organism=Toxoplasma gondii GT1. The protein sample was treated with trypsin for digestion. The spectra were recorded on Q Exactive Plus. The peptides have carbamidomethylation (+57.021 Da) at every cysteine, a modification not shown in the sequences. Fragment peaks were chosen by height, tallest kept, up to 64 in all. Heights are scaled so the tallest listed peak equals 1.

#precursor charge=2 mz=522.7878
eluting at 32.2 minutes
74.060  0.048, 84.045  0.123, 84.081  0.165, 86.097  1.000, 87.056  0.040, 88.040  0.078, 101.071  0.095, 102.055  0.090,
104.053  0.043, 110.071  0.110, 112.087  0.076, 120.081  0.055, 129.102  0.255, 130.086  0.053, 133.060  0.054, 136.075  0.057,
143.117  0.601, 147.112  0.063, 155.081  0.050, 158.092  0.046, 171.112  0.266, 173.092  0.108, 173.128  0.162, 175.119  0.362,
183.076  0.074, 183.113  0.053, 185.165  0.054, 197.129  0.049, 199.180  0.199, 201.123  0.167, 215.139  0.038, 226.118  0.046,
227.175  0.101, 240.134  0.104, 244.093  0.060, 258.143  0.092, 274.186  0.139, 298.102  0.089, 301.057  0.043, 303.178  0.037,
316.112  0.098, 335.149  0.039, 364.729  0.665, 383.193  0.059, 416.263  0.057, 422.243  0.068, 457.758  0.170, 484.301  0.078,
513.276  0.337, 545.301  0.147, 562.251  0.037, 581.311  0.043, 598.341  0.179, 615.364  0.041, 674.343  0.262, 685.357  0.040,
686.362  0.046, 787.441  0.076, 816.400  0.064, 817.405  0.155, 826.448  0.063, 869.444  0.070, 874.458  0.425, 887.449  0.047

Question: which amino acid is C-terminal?
Arginine, R.

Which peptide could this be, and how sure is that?
AVSLEEIQR - almost certain

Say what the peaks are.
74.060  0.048 ?, 84.045  0.123 imm. E-H2O, 84.081  0.165 ?, 86.097  1.000 imm. L/I, 87.056  0.040 ?, 88.040  0.078 ?, 101.071  0.095 imm. Q, 102.055  0.090 imm. E,
104.053  0.043 ?, 110.071  0.110 ?, 112.087  0.076 imm. R-NH3, 120.081  0.055 ?, 129.102  0.255 ?, 130.086  0.053 ?, 133.060  0.054 ?, 136.075  0.057 ?,
143.117  0.601 a2, 147.112  0.063 ?, 155.081  0.050 ?, 158.092  0.046 y1-NH3, 171.112  0.266 b2, 173.092  0.108 ?, 173.128  0.162 int(SL-CO), 175.119  0.362 y1,
183.076  0.074 ?, 183.113  0.053 int(SL-H2O), 185.165  0.054 ?, 197.129  0.049 ?, 199.180  0.199 ?, 201.123  0.167 int(SL), 215.139  0.038 ?, 226.118  0.046 ?,
227.175  0.101 ?, 240.134  0.104 b3-H2O, 244.093  0.060 ?, 258.143  0.092 b3, 274.186  0.139 ?, 298.102  0.089 ?, 301.057  0.043 ?, 303.178  0.037 y2,
316.112  0.098 ?, 335.149  0.039 ?, 364.729  0.665 ?, 383.193  0.059 ?, 416.263  0.057 y3, 422.243  0.068 ?, 457.758  0.170 ?, 484.301  0.078 ?,
513.276  0.337 ?, 545.301  0.147 y4, 562.251  0.037 ?, 581.311  0.043 ?, 598.341  0.179 ?, 615.364  0.041 ?, 674.343  0.262 y5, 685.357  0.040 ?,
686.362  0.046 ?, 787.441  0.076 y6, 816.400  0.064 ?, 817.405  0.155 ?, 826.448  0.063 ?, 869.444  0.070 ?, 874.458  0.425 y7, 887.449  0.047 ?

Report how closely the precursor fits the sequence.
The m/z calculates to 522.7878, so the error is -0.1 ppm.

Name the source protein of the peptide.
Formation of crista junctions protein 1 (TGGT1_213670, S7W3J7), residues 750 to 758.

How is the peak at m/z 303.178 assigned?
The peak at m/z 303.178 is y2: the last 2 residues (QR), charge 1+.

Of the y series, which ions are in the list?
y1, y2, y3, y4, y5, y6 and y7.